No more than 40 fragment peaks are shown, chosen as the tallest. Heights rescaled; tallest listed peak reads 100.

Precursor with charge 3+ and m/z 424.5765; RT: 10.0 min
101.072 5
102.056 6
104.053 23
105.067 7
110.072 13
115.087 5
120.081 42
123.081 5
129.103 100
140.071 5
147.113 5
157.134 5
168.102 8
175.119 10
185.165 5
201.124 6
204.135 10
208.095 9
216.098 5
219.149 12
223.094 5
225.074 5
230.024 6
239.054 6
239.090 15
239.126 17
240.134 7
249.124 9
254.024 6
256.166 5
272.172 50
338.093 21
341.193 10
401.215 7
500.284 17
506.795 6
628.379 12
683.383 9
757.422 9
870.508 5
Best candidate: MKAALEKVEPR
Chance of being right: 98%
Not ruled out: nothing close
Calculated monoisotopic mass: 1270.7067 Da
Precursor mass error: +0.7 ppm
Matched intensity: 29%
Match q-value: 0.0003
Observed mass: 1270.708 Da
Order not fixed by the main ion series: M1-K2
Annotated peaks: {"y1 +R": 175.119, "y2 +P": 272.172, "y3 +E": 401.215, "y4 +V": 500.284, "y5 +K": 628.379, "y6 +E": 757.422, "y7 +L": 870.508, "y9^2+ +AA": 506.795, "internal AAL": 256.166, "imm E": 102.056, "imm M": 104.053}

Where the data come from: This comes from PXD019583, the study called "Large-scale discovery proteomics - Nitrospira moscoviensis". The specimen is from Nitrospira moscoviensis. The sample: strain: M-1; genome: NZ_CP011801.1; material: cells; medium: NOB mineral salts medium with nitrite; setting: membrane bioreactor, steady state; extract: membrane protein fraction (DDM solubilised). The peptides come from proteins digested with trypsin. MS/MS acquired on Q Exactive.